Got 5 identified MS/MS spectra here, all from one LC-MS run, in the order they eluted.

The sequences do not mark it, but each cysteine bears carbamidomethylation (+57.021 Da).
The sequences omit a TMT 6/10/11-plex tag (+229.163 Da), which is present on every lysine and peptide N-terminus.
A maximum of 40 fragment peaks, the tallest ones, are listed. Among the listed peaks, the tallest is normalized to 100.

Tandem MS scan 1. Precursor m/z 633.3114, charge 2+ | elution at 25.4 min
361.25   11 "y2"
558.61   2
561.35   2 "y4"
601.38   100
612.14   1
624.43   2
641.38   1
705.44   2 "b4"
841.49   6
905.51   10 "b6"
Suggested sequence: AQM[+15.9949]EAEWR (strong)
Mods: oxidation on M3
Calculated monoisotopic mass: 1264.6073 Da
Error: +0.7 ppm
Explained intensity: 18%
Cleavages seen: 2 of 7
Organism: Homo sapiens
Order taken from the database: A1-E4, A5-E6, W7-R8

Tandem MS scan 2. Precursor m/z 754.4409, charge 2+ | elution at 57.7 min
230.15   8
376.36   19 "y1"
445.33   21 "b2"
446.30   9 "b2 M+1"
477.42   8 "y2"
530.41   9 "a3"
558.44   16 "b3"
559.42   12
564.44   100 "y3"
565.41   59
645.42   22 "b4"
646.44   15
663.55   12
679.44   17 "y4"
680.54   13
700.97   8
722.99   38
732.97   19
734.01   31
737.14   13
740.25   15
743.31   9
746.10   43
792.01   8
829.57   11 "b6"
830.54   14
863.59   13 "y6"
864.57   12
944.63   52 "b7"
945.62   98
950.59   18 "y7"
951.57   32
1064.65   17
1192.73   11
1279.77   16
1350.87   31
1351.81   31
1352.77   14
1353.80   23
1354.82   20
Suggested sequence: SQLSLADSTK (very strong)
Mods: only the fixed ones
Calculated monoisotopic mass: 1506.8659 Da
Error: +0.9 ppm
Explained intensity: 34%
Cleavages seen: 7 of 9
Organism: Homo sapiens
Order taken from the database: S1-Q2, L5-A6

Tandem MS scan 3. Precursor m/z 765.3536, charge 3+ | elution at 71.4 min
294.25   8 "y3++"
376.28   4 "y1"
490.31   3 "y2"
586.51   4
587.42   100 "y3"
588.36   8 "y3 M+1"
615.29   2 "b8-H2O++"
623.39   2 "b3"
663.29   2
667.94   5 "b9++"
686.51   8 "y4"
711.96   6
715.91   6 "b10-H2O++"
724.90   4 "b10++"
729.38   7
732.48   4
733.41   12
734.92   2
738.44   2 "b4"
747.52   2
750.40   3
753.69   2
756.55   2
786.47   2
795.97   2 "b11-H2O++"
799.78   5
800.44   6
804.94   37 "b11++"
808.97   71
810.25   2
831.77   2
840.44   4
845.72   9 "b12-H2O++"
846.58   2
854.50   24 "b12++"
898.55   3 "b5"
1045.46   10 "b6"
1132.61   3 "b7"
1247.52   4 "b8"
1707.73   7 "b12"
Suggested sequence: YTEDCFSDSNCVPNK (very strong)
Mods: only the fixed ones
Calculated monoisotopic mass: 2293.0397 Da
Error: -0.3 ppm
Explained intensity: 64%
Cleavages seen: 12 of 14
Organism: Homo sapiens
Order taken from the database: Y1-E3

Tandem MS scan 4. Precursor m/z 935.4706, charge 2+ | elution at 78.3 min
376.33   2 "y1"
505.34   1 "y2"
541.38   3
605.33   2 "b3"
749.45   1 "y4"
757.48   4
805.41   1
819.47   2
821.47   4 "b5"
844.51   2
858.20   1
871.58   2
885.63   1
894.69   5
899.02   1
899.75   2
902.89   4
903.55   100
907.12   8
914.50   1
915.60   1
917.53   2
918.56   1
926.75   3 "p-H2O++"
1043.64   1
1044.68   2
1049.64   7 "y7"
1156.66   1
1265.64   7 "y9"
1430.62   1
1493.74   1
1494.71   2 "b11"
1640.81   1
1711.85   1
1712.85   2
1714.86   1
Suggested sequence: M[+15.9949]LDTDGNEMIEK (strong)
Mods: oxidation on M1
Calculated monoisotopic mass: 1868.9265 Da
Error: +0.1 ppm
Explained intensity: 16%
Cleavages seen: 5 of 11
Organism: Homo sapiens
Order taken from the database: M1-D3, T4-D5, G6-E8, M9-I10

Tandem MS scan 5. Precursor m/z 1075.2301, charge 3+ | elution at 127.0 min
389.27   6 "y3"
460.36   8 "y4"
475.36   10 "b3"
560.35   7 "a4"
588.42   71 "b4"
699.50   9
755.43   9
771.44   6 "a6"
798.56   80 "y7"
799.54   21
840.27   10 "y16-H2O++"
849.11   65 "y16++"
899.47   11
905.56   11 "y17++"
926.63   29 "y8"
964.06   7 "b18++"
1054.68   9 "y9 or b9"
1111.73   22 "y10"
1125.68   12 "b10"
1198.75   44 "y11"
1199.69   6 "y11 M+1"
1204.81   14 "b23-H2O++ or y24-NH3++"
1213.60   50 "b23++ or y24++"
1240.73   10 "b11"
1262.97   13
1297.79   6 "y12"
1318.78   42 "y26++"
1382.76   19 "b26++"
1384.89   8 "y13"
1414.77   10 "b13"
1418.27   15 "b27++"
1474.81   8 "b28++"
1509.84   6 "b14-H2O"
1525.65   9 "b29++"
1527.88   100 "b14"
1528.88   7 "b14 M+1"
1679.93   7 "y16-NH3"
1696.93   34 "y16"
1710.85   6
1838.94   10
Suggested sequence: STGIPNGPTADSSLPTNSVSGQQPQLALTR (very strong)
Mods: only the fixed ones
Calculated monoisotopic mass: 3222.6683 Da
Error: +0.0 ppm
Explained intensity: 91%
Cleavages seen: 16 of 29
Organism: Homo sapiens
Order taken from the database: S1-G3, P5-A10, P15-N17, G21-Q22, P24-L26

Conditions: Sampled organism(s): Homo sapiens. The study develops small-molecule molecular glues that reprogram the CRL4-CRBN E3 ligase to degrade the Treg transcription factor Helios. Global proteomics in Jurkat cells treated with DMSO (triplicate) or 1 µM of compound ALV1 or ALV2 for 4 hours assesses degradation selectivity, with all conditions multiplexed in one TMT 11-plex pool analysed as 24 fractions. Sample details: run type: fraction series; strain: Jurkat; material: cells; health: T-cell acute lymphoblastic leukemia cell line; time: 4 hours; tmt channels: vehicle (DMSO) x3, ALV1 1 µM, ALV2 1 µM; fraction: 24. Digest: trypsin. Instrument and fragmentation method: Orbitrap Fusion Lumos, CID. Fragment m/z values are accurate only to about 0.5.